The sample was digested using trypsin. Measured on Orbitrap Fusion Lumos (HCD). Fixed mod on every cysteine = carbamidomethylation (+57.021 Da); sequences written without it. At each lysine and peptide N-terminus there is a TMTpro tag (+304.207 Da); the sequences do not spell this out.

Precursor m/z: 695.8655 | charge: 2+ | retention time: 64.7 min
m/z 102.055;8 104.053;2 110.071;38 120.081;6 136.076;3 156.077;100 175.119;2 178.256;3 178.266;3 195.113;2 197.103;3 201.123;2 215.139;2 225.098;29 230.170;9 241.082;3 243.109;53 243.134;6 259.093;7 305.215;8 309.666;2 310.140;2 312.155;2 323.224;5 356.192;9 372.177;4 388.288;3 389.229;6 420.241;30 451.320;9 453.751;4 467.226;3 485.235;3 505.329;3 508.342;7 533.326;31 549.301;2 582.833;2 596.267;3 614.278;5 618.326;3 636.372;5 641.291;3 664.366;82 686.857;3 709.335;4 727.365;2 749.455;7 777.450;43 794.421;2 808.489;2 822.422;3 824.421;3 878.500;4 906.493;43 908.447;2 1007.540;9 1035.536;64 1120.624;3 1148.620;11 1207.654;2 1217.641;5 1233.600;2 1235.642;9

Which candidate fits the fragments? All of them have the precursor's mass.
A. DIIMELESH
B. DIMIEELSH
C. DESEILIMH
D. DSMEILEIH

B. b and y ions with a match: 10 for A, 14 for B, 3 for C and 3 for D.

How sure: very high, 99%
Fragment ions: 102.06 is immonium E | 104.05 is immonium M | 110.07 is immonium H | 156.08 is y1 | 201.12 is int(LS) | 215.14 is int(IE-CO) | 225.10 is y2-H2O | 241.08 is int(EE-H2O) | 243.11 is y2 | 243.13 is int(IE) | 259.09 is int(EE) | 305.22 is whole tag | 356.19 is y3 | 372.18 is int(IEE) | 420.24 is b1 | 467.23 is y4-H2O | 485.24 is y4 | 505.33 is a2 | 533.33 is b2 | 596.27 is y5-H2O | 614.28 is y5 | 636.37 is a3 | 664.37 is b3 | 686.86 is parent-H2O 2+ | 727.37 is y6 | 749.46 is a4 | 777.45 is b4 | 878.50 is a5 | 906.49 is b5 | 1007.54 is a6 | 1035.54 is b6 | 1120.62 is a7 | 1148.62 is b7 | 1207.65 is a8 | 1217.64 is b8-H2O | 1235.64 is b8